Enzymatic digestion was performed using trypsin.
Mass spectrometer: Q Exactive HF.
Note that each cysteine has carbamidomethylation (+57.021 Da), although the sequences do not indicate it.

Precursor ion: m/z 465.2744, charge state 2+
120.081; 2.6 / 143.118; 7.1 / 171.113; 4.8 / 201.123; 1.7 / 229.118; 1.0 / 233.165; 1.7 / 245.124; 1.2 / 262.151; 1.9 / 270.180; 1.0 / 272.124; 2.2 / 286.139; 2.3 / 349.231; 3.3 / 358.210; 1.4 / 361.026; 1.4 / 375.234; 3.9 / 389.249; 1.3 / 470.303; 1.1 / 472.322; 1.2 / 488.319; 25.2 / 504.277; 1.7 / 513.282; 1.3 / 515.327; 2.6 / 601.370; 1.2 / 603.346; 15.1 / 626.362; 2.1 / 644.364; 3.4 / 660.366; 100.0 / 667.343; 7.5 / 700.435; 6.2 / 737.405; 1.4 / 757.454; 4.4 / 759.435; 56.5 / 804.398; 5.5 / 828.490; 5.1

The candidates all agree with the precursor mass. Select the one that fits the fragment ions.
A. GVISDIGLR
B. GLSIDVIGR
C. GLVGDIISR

The answer is C. Matching the b and y ions to the spectrum gives 2 for A, 2 for B and 8 for C.

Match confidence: 99%
What each peak is:
262.151 y2+
375.234 y3+
488.319 y4+
603.346 y5+
660.366 y6+
759.435 y7+
171.113 b2+
270.180 b3+
245.124 y2-NH3+
358.210 y3-NH3+
470.303 y4-H2O+
143.118 a2+
201.123 int(IS)
229.118 int(DI)
272.124 int(VGD)
286.139 int(GDI)